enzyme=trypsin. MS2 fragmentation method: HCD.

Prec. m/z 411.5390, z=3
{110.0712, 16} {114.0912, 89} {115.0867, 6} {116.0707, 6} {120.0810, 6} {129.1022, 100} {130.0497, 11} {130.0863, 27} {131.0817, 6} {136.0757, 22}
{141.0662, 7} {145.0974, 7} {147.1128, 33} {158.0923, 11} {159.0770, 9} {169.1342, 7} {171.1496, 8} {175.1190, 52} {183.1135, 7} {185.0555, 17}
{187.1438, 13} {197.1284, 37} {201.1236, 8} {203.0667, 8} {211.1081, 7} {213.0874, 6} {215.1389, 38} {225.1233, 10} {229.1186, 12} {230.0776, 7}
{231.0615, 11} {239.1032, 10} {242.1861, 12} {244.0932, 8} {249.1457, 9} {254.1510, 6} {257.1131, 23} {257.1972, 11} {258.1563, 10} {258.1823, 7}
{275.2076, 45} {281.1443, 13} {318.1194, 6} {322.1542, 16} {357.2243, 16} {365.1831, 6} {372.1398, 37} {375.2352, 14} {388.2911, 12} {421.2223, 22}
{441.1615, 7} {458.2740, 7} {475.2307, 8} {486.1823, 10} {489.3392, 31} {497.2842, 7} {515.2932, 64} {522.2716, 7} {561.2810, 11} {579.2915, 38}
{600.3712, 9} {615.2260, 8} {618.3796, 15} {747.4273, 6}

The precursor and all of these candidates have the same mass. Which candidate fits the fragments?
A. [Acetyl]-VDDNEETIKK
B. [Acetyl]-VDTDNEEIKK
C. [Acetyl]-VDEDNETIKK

A, which is [Acetyl]-VDDNEETIKK.

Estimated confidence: 99%
Assigned peaks: y1-H2O at 129.1022, a1 at 114.0912, y2 at 275.2076, b3 at 372.1398, y1 at 147.1128, y4 at 489.3392, y1-NH3 at 130.0863, b2 at 257.1131, y5 at 618.3796, y3 at 388.2911, a2 at 229.1186, y2-H2O at 257.1972, b2-H2O at 239.1032, b4 at 486.1823, y5-H2O at 600.3712, b5 at 615.2260, y2-NH3 at 258.1823, y6 at 747.4273